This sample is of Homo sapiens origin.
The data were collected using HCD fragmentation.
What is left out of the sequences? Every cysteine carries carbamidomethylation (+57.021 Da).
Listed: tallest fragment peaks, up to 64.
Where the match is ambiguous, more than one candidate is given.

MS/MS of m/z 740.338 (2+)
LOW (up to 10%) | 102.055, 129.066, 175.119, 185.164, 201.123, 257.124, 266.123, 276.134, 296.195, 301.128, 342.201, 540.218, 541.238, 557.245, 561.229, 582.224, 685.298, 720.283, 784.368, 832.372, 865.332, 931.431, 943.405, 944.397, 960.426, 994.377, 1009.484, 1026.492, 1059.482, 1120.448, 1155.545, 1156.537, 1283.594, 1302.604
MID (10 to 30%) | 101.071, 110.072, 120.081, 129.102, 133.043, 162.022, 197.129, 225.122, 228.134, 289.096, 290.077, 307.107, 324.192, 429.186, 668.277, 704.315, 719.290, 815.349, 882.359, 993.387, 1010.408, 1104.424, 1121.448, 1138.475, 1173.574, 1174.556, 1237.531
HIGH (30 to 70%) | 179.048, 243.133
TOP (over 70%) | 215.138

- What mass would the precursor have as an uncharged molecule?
  (m/z − 1.00728) × 2 = 1478.661 Da.

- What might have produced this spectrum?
  ELVQQYHQFQC
Probability correct: 99%

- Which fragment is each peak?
  Imm-Q = 101.071, a1 = 102.055, Imm-H = 110.072, Imm-F = 120.081, Imm-C(cam) = 133.043, y1 = 179.048, a2 = 215.138, b2-H2O = 225.122, internal VQ = 228.134, b2 = 243.133, internal QQ = 257.124, internal HQ = 266.123, internal QF = 276.134, y2-H2O = 289.096, y2-NH3 = 290.077, internal YH = 301.128, y2 = 307.107, b3-H2O = 324.192, b3 = 342.201, internal QYH = 429.186, internal QQYH = 557.245, y8-NH3²⁺ = 561.229, y4 = 582.224, y5 = 719.290, y6-NH3 = 865.332, y6 = 882.359, y7-NH3 = 993.387, b8-NH3 = 1009.484, y7 = 1010.408, b8 = 1026.492, y8-NH3 = 1121.448, y8 = 1138.475, b9-H2O = 1155.545, b9-NH3 = 1156.537, b9 = 1173.574, y9 = 1237.531, b10-H2O = 1283.594

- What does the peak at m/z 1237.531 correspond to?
  m/z 1237.531 is assigned as y9, that is, the last 9 residues (VQQYHQFQC), charge 1+.